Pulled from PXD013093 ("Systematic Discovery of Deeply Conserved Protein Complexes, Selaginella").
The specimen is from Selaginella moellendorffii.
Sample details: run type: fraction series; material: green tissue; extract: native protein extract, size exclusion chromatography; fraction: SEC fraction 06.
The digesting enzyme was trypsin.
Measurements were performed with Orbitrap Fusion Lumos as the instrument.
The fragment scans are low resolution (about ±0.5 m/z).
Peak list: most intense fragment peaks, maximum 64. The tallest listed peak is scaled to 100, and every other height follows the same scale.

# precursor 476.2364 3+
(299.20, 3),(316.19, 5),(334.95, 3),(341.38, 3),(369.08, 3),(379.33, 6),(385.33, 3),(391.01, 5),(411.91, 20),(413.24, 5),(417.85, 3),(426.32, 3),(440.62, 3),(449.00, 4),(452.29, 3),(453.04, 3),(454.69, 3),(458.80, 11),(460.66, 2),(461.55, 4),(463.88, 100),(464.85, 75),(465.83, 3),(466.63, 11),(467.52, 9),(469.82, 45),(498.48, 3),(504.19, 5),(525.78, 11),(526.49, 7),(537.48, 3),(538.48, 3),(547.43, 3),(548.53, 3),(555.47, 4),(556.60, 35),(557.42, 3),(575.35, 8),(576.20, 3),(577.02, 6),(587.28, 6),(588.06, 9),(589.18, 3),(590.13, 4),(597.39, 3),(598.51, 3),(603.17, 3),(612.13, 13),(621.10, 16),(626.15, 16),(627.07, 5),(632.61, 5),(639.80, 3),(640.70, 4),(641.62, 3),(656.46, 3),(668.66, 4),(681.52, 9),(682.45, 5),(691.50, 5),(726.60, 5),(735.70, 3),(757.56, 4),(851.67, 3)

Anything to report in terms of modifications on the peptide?
None.

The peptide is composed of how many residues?
The peptide has 12 residues.

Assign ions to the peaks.
316.19 = b2, 556.60 = y10^2, 588.06 = b5, 589.18 = b5 M+1, 597.39 = y5, 612.13 = y11-H2O^2, 621.10 = y11^2

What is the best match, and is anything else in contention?
WESQGIEVHVDK
Est. probability: 98%

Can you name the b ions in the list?
b2 and b5.

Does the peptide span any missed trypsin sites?
None were missed.

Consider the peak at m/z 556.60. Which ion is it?
The peak at m/z 556.60 is the ion y10^2, which here means the last 10 residues (SQGIEVHVDK), charge 2+.

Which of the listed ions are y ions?
y5, y10 and y11.